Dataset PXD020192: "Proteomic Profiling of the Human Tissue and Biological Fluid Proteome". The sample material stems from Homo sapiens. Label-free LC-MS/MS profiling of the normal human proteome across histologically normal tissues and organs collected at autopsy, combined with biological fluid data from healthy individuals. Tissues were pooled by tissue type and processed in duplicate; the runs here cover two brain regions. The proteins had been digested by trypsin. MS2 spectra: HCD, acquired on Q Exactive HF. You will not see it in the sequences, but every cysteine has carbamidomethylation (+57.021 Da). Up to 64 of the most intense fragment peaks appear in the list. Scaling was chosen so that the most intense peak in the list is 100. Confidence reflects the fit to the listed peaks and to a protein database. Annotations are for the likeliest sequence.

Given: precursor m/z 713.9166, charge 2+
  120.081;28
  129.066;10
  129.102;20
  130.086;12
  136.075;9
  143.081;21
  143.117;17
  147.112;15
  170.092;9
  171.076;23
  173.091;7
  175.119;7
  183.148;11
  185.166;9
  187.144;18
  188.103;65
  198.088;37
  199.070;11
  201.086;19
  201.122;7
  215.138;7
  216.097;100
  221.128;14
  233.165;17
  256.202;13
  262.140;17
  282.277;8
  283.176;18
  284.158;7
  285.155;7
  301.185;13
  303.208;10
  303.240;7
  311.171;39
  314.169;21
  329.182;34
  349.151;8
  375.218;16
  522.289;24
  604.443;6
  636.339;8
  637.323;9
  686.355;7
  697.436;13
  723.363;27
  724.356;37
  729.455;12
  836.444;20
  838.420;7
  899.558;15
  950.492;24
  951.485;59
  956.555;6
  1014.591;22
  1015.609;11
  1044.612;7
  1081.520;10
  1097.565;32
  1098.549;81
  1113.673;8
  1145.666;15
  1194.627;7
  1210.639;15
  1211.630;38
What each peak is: 129.102 y1-H2O+ | 130.086 y1-NH3+ | 147.112 y1+ | 173.091 a2+ | 201.086 b2+ | 303.208 y2+ | 314.169 b3+ | 729.455 y6+ | 899.558 y8+ | 1014.591 y9+ | 1113.673 y10+
Interpretation: AELVDAVLDVVRK
Confidence in the match: 85%
PTMs: none; Chemical formula: C63H111N17O20; Precursor error: -0.3 ppm; Share of listed intensity explained: 13%; Bond coverage: 7 of 12; Termini: one end was not made by the enzyme